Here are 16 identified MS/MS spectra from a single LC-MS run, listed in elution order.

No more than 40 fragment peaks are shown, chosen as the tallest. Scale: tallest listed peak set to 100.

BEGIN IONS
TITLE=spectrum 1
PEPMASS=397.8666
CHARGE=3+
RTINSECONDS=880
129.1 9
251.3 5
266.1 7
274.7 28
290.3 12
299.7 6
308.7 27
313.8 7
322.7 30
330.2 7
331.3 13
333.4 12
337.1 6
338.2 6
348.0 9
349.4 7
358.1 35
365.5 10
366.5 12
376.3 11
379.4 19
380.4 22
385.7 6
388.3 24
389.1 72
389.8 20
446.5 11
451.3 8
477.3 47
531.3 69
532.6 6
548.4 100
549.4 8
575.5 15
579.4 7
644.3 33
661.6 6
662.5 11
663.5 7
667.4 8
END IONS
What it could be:
1) KSADELADNTK | 0.90
Calculated mass: 1190.5779 Da; Backbone bonds with an ion: 3 of 10; Neutral mass: 1190.578 Da
Fragment matches: y1-H2O at 129.1, y5^2 at 274.7, b6-H2O^2 at 313.8, b6^2 at 322.7, y6^2 at 331.3, b7^2 at 358.1, y4 at 477.3, b5 at 531.3, y5 at 548.4, y5+i at 549.4, b6 at 644.3, y6 at 661.6

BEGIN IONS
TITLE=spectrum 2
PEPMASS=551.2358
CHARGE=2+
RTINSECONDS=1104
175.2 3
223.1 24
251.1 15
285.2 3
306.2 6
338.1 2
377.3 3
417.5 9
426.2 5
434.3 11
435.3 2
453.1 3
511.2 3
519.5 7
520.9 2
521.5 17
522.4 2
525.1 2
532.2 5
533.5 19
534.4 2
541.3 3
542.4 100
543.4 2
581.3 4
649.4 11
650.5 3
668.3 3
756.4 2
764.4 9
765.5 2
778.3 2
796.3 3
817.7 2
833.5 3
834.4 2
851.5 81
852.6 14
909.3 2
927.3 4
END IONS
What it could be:
1) SYSDQSGAMR | 0.99
Calculated mass: 1100.4557 Da; Backbone bonds with an ion: 8 of 9; Protein's organism: Bacteroides thetaiotaomicron; Neutral mass: 1100.457 Da
Fragment matches: y1 at 175.2, a2 at 223.1, b2 at 251.1, y2 at 306.2, b3 at 338.1, y3 at 377.3, y8-H2O^2 at 417.5, y8^2 at 426.2, y4 at 434.3, b4 at 453.1, parent-H2O^2 at 542.4, b5 at 581.3, y6 at 649.4, y6+i at 650.5, b6 at 668.3, y7 at 764.4, y7+i at 765.5, b8-H2O at 778.3, b8 at 796.3, y8-H2O at 833.5, y8 at 851.5, y8+i at 852.6, b9 at 927.3

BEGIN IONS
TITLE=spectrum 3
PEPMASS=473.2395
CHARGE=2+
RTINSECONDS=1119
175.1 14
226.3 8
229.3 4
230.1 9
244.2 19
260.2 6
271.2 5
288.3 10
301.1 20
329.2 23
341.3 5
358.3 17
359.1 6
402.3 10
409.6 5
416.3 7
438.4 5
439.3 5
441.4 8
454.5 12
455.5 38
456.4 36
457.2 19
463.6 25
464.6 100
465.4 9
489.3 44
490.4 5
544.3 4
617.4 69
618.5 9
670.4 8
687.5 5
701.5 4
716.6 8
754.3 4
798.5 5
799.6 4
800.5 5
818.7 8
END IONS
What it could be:
1) GGDVQSNLR | 0.99
Calculated mass: 944.4676 Da; Backbone bonds with an ion: 7 of 8; Neutral mass: 944.464 Da
Fragment matches: y1 at 175.1, b3 at 230.1, y2-NH3 at 271.2, y2 at 288.3, b4 at 329.2, y3 at 402.3, y7^2 at 416.3, b5-H2O at 439.3, parent-H2O^2 at 464.6, y4 at 489.3, y4+i at 490.4, b6 at 544.3, y5 at 617.4, y5+i at 618.5, y6 at 716.6

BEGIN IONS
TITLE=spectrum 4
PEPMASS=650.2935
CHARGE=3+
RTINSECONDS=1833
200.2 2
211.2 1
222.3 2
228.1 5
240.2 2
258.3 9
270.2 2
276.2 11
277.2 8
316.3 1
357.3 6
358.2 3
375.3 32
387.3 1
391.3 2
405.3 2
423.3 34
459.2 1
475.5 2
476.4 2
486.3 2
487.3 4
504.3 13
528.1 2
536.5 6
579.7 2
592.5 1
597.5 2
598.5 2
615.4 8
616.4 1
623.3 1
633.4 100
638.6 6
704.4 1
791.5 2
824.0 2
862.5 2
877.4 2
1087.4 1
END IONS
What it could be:
1) GVQGM(ox)GESDPIASNDTAAGR | 0.90
Calculated mass: 1947.8592 Da; Backbone bonds with an ion: 1 of 19; Neutral mass: 1947.859 Da
Fragment matches: y4-NH3 at 357.3, b12^2 at 579.7, y8 at 791.5

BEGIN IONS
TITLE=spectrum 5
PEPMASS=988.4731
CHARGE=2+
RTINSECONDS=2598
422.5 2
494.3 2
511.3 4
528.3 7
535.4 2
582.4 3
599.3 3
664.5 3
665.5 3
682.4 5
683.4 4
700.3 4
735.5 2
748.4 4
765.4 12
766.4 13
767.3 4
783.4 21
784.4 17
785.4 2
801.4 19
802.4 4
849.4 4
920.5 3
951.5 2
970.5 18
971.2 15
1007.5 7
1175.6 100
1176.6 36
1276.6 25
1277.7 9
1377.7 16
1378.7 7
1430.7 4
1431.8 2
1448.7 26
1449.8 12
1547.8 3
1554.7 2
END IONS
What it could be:
1) ADNQVATTPASANAELSGMK | 0.99
Calculated mass: 1974.9317 Da; Backbone bonds with an ion: 12 of 19; Neutral mass: 1974.932 Da
Fragment matches: b5-NH3 at 511.3, b5 at 528.3, y5 at 535.4, b6-NH3 at 582.4, b6 at 599.3, y6 at 664.5, b7-H2O at 682.4, b7 at 700.3, y7 at 735.5, y16-H2O^2 at 765.4, b8-H2O at 783.4, b8 at 801.4, b8+i at 802.4, y8 at 849.4, y9 at 920.5, b10-H2O at 951.5, y10 at 1007.5, y12 at 1175.6, y12+i at 1176.6, y13 at 1276.6, y13+i at 1277.7, y14 at 1377.7, y14+i at 1378.7, y15-H2O at 1430.7, y15 at 1448.7, y15+i at 1449.8, y16 at 1547.8, b16 at 1554.7

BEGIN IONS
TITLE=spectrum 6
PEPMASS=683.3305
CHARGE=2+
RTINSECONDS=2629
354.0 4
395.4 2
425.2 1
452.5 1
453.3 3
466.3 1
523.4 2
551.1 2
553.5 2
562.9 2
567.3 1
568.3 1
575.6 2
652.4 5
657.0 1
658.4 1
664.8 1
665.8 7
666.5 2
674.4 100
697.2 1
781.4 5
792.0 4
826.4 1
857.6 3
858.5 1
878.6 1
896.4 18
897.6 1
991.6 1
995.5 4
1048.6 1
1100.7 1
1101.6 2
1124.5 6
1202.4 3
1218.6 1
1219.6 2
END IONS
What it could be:
1) QIEVDEEQFTK | 0.99
Calculated mass: 1364.6460 Da; Backbone bonds with an ion: 6 of 10; Protein's organism: Bacteroides thetaiotaomicron; Neutral mass: 1364.646 Da
Fragment matches: b4-NH3 at 453.3, y4 at 523.4, y5 at 652.4, parent-H2O^2 at 674.4, y6 at 781.4, y7 at 896.4, y7+i at 897.6, y8 at 995.5, y9 at 1124.5

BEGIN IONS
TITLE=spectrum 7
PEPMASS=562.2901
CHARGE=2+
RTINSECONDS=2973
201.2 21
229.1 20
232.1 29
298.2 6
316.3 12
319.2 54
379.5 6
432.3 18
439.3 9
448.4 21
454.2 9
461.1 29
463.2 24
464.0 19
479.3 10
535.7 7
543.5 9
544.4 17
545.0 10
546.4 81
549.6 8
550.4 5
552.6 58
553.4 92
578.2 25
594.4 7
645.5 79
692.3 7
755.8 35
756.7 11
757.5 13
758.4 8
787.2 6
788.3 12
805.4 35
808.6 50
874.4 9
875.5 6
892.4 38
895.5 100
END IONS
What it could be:
1) DLSYVNISGR | 0.99
Calculated mass: 1122.5669 Da; Backbone bonds with an ion: 7 of 9; Protein's organism: Bacteroides thetaiotaomicron; Neutral mass: 1122.566 Da
Fragment matches: a2 at 201.2, b2 at 229.1, y2 at 232.1, b3-H2O at 298.2, b3 at 316.3, y3 at 319.2, y4 at 432.3, y8^2 at 448.4, b4-H2O at 461.1, b4 at 479.3, y5 at 546.4, parent-H2O^2 at 553.4, b5 at 578.2, y6 at 645.5, b6 at 692.3, b7-NH3 at 788.3, b7 at 805.4, y7 at 808.6, b8-H2O at 874.4, b8 at 892.4, y8 at 895.5

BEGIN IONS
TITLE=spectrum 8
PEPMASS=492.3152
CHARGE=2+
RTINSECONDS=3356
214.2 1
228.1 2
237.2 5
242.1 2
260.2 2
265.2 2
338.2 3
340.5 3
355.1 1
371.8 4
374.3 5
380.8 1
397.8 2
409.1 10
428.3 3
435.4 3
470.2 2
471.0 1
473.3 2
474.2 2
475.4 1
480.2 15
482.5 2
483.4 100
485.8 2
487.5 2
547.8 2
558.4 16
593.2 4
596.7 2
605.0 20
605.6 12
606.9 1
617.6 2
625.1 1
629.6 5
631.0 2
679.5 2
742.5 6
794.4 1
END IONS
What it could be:
1) QILAALNIK | 0.99
Calculated mass: 982.6175 Da; Backbone bonds with an ion: 6 of 8; Protein's organism: Bacteroides thetaiotaomicron; Neutral mass: 982.616 Da
Fragment matches: b2 at 242.1, b3-NH3 at 338.2, y7^2 at 371.8, y3 at 374.3, b4-NH3 at 409.1, y8^2 at 428.3, b5-NH3 at 480.2, parent-H2O^2 at 483.4, y4 at 487.5, y5 at 558.4, y6 at 629.6, y7 at 742.5

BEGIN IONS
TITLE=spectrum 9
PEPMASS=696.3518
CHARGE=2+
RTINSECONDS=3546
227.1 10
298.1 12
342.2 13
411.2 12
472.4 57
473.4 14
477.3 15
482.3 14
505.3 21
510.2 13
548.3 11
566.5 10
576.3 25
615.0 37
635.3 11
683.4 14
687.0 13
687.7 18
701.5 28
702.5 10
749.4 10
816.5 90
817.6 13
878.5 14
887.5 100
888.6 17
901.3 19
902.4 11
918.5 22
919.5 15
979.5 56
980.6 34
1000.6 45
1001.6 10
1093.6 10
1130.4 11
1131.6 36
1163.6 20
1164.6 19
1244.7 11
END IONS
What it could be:
1) YPMLADPTGALSR | 0.99
Calculated mass: 1390.6915 Da; Backbone bonds with an ion: 7 of 12; Protein's organism: Bacteroides thetaiotaomicron; Neutral mass: 1390.689 Da
Fragment matches: y7-H2O^2 at 342.2, a4 at 477.3, b4 at 505.3, a5 at 548.3, y11^2 at 566.5, b5 at 576.3, y12^2 at 615.0, y7-H2O at 683.4, parent-H2O^2 at 687.7, y7 at 701.5, y7+i at 702.5, y8 at 816.5, y8+i at 817.6, y9 at 887.5, y9+i at 888.6, a9 at 918.5, y10 at 1000.6, y10+i at 1001.6, b11 at 1130.4, y11 at 1131.6

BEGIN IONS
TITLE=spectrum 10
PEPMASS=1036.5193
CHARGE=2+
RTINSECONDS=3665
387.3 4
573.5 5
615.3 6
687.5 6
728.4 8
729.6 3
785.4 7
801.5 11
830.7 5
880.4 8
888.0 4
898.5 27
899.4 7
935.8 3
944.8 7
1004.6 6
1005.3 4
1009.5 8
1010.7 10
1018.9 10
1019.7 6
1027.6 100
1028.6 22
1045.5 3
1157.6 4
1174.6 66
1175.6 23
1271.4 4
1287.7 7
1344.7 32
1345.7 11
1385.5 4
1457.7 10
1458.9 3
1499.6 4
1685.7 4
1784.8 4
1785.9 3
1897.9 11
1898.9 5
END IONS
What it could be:
1) AIIDSDLGIM(ox)PENNGEVIR | 0.99
Calculated mass: 2071.0256 Da; Backbone bonds with an ion: 14 of 18; Protein's organism: Bacteroides thetaiotaomicron; Neutral mass: 2071.024 Da
Fragment matches: y3 at 387.3, y5 at 573.5, b6 at 615.3, y6 at 687.5, b7 at 728.4, b8 at 785.4, y7 at 801.5, y15^2 at 830.7, b9-H2O at 880.4, y16^2 at 888.0, b9 at 898.5, b9+i at 899.4, y17^2 at 944.8, y9-H2O at 1009.5, y9-NH3 at 1010.7, b10 at 1045.5, y10-NH3 at 1157.6, y10 at 1174.6, y10+i at 1175.6, y11 at 1287.7, y12 at 1344.7, y12+i at 1345.7, b13 at 1385.5, y13 at 1457.7, y13+i at 1458.9, b14 at 1499.6, b16 at 1685.7, b17 at 1784.8, b17+i at 1785.9, b18 at 1897.9, b18+i at 1898.9

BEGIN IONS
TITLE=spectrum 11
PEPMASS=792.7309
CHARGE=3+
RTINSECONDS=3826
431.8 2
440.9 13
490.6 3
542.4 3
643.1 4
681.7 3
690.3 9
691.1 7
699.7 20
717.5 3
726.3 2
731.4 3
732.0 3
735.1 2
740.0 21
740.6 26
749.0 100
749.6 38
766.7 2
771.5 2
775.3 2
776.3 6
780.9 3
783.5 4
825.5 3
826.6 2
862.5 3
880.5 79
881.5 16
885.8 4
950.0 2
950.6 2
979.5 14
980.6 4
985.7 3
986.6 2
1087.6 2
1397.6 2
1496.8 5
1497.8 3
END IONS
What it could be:
1) HLQTYVNNLNSLVPGTEYEGK | 0.90
Calculated mass: 2375.1757 Da; Backbone bonds with an ion: 5 of 20; Neutral mass: 2375.171 Da
Fragment matches: y8^2 at 440.9, y9^2 at 490.6, b9^2 at 542.4, b12-H2O^2 at 690.3, b12^2 at 699.7, y6 at 726.3, b13-H2O^2 at 740.0, b13^2 at 749.0, y7 at 783.5, y8-H2O at 862.5, y8 at 880.5, y8+i at 881.5, y9 at 979.5, y9+i at 980.6, b12 at 1397.6, b13 at 1496.8, b13+i at 1497.8

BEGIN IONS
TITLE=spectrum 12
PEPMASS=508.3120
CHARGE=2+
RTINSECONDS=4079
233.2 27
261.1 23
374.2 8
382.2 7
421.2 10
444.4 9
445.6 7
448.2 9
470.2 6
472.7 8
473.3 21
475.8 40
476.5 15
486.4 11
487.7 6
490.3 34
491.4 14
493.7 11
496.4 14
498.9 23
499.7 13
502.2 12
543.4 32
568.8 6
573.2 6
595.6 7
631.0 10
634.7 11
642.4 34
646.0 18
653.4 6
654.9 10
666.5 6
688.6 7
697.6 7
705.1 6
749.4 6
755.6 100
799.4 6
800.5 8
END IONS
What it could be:
1) FLLVPEIGK | 0.90
Calculated mass: 1014.6114 Da; Backbone bonds with an ion: 3 of 8; Protein's organism: Bacteroides thetaiotaomicron; Neutral mass: 1014.609 Da
Fragment matches: a2 at 233.2, b2 at 261.1, b3 at 374.2, b4 at 473.3, y5 at 543.4, y6 at 642.4, y7 at 755.6

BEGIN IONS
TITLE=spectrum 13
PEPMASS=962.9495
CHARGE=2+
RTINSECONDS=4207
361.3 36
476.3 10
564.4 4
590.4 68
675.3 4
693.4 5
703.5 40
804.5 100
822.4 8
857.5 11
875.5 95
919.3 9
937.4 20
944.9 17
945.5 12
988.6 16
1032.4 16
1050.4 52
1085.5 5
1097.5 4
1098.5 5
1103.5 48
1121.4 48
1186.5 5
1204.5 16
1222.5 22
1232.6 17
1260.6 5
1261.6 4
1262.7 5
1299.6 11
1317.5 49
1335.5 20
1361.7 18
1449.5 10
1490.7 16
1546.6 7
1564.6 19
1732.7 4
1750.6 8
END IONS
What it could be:
1) TGYIEEEDIATLNDWR | 0.99
Calculated mass: 1923.8850 Da; Backbone bonds with an ion: 12 of 15; Protein's organism: Bacteroides thetaiotaomicron; Neutral mass: 1923.884 Da
Fragment matches: y2 at 361.3, y3 at 476.3, b5 at 564.4, y4 at 590.4, b6-H2O at 675.3, b6 at 693.4, y5 at 703.5, y6 at 804.5, b7 at 822.4, y7-H2O at 857.5, y7 at 875.5, b8-H2O at 919.3, b8 at 937.4, y8 at 988.6, b9-H2O at 1032.4, b9 at 1050.4, y9-H2O at 1085.5, y9 at 1103.5, b10 at 1121.4, b11-H2O at 1204.5, b11 at 1222.5, y10 at 1232.6, b12 at 1335.5, y11 at 1361.7, b13 at 1449.5, y12 at 1490.7, b14-H2O at 1546.6, b14 at 1564.6, b15-H2O at 1732.7, b15 at 1750.6

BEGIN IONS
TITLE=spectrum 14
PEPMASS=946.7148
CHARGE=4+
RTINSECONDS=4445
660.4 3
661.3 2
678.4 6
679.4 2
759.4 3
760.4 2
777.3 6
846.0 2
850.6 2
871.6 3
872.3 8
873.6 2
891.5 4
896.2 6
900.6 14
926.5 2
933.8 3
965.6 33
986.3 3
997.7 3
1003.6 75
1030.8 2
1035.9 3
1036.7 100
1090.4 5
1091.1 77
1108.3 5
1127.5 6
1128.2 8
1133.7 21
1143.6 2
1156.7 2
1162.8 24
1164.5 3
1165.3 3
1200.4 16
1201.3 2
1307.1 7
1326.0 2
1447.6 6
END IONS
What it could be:
1) GELSQYVNPAINVAIEDGHVTLTENEKEM(ox)IDNPK | 0.90
Calculated mass: 3782.8309 Da; Backbone bonds with an ion: 8 of 33; Protein's organism: Bacteroides thetaiotaomicron; Neutral mass: 3782.830 Da
Fragment matches: b6-H2O at 660.4, b6 at 678.4, b6+i at 679.4, b7-H2O at 759.4, b7 at 777.3, b8 at 891.5, y26^3 at 965.6, y17^2 at 986.3, y27^3 at 1003.6, y28^3 at 1036.7, y19^2 at 1108.3, y30^3 at 1133.7, y20^2 at 1164.5, y21^2 at 1200.4

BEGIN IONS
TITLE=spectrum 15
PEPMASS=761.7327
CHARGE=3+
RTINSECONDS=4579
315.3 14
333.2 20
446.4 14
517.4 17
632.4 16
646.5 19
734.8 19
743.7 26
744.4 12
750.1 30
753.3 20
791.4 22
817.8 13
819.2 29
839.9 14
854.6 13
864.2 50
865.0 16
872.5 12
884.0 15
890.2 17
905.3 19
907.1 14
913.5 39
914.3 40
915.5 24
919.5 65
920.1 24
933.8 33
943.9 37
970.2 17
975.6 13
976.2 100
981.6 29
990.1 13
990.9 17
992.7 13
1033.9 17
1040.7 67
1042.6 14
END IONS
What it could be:
1) FGLASGVSYVSTGGGALLEAIEGK | 0.90
Calculated mass: 2282.1794 Da; Backbone bonds with an ion: 7 of 23; Protein's organism: Bacteroides thetaiotaomicron; Neutral mass: 2282.176 Da
Fragment matches: y3 at 333.2, y4 at 446.4, y5 at 517.4, b7 at 632.4, y6 at 646.5, y8-H2O at 854.6, y8 at 872.5, b19^2 at 884.0, b20^2 at 919.5, b21^2 at 976.2, b10 at 981.6

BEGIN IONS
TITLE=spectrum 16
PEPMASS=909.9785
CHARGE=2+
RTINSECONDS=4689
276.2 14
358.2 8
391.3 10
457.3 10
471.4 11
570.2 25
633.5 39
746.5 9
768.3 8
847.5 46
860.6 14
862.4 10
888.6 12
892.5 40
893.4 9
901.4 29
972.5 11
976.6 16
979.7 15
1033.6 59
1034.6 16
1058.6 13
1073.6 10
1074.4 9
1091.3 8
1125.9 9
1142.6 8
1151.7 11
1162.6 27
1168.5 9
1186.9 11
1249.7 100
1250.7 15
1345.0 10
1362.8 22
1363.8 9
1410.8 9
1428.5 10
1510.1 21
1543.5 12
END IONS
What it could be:
1) VPLFISEGETIEIDTR | 0.99
Calculated mass: 1817.9411 Da; Backbone bonds with an ion: 11 of 15; Protein's organism: Bacteroides thetaiotaomicron; Neutral mass: 1817.942 Da
Fragment matches: y2 at 276.2, y3 at 391.3, b4 at 457.3, b5 at 570.2, y5 at 633.5, y6 at 746.5, b7-H2O at 768.3, y7 at 847.5, y15^2 at 860.6, b9 at 972.5, y8 at 976.6, y9 at 1033.6, y9+i at 1034.6, b10 at 1073.6, y10 at 1162.6, b11 at 1186.9, y11 at 1249.7, y11+i at 1250.7, y12 at 1362.8, y12+i at 1363.8, b13-H2O at 1410.8

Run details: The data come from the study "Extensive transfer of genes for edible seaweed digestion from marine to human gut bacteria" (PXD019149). The sample material stems from Bacteroides thetaiotaomicron. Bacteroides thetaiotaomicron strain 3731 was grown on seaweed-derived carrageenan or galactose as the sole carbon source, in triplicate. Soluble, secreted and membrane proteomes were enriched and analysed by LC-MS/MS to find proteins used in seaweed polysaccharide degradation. Cells harvested in mid-exponential phase; soluble proteome by sonication, then SDS-PAGE with 10 gel slices and trypsin digestion; nano-UPLC C18 reversed-phase on LTQ-Orbitrap. Sample details: strain: 3731. Protease: trypsin. Instrument: LTQ Orbitrap Classic; fragmentation: CID. Fragments were measured at unit resolution, so match them within 0.5 m/z.